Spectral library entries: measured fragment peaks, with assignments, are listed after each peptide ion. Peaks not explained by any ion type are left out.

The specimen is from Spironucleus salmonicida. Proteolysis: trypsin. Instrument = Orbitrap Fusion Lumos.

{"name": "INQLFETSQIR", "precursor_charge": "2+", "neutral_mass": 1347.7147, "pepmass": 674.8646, "mz": [120.081,175.118,200.139,228.134,242.149,243.108,288.202,338.180,339.165,356.192,469.276,503.293,552.292,604.339,733.380,880.449,993.534,1121.587], "intensity": [5,11,38,29,5,18,3,3,11,33,10,11,11,23,36,100,53,15], "ann": ["imm. F","y1","a2","b2","int. QL","int. NQ","y2","b3-H2O","b3-NH3","b3","b4","y4","y9-H2O 2+","y5","y6","y7","y8","y9"]}
Match confidence: 0.99

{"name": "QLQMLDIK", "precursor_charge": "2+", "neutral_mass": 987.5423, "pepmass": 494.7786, "mz": [129.102,130.086,147.112,214.154,224.138,242.149,245.130,260.195,352.195,353.181,360.157,365.201,375.222,485.770,488.216,488.305,619.345,711.346,730.378,747.406], "intensity": [35,14,42,15,18,13,8,100,14,56,30,9,28,28,13,30,38,82,31,12], "ann": ["y1-H2O","y1-NH3","y1","a2","b2-H2O","b2","int. ML","y2","b3-H2O","b3-NH3","int. MLD","y6-H2O 2+","y3","parent-H2O 2+","int. QMLD","y4","y5","b6-H2O","y6-NH3","y6"]}
Match confidence: 0.99

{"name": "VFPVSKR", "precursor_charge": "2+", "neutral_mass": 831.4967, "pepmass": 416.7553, "mz": [120.081,175.118,219.149,247.144,293.686,367.221,390.244,489.313,586.365,733.430], "intensity": [18,22,33,5,44,3,25,20,100,4], "ann": ["imm. F","y1","a2","b2","y5 2+","y6 2+","y3","y4","y5","y6"]}
Match confidence: 0.98

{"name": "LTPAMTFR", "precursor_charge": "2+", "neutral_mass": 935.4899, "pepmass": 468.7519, "mz": [120.081,141.102,169.097,175.119,187.144,215.138,249.124,300.136,305.160,322.187,361.685,423.234,554.274,625.311,722.364], "intensity": [3,13,21,9,25,13,3,3,3,2,66,14,59,80,100], "ann": ["imm. F","int. PA-CO","int. PA","y1","a2","b2","int. TF","int. PAM","y2-NH3","y2","y6 2+","y3","y4","y5","y6"]}
Match confidence: 0.99